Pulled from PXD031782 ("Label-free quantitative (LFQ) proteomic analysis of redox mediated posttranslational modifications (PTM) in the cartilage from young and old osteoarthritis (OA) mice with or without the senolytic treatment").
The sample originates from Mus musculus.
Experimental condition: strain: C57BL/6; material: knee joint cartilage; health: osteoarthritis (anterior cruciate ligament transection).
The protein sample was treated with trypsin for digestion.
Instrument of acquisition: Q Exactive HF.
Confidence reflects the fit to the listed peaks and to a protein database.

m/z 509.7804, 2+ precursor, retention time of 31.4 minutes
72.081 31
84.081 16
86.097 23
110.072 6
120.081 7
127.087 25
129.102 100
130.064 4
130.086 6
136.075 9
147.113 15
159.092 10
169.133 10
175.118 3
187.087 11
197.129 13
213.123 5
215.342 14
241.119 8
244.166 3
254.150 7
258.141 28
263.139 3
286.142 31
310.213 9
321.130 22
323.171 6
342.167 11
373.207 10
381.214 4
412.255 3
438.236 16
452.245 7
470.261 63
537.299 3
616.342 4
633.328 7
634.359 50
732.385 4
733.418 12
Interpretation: (cam)-VEVPVGSFK
Certainty: moderate
Measured neutral mass: 1017.546 Da
Fragment ions: y1 147.113, y3 381.214, y4 438.236, y5 537.299, y6 634.359, y7 733.418, b2 286.142, y1-NH3 130.086, y6-H2O 616.342, a1 129.102, a2 258.141, int(VP-CO) 169.133, int(VP) 197.129, int(PVG) 254.150, imm V 72.081, imm K-NH3 84.081, imm F 120.081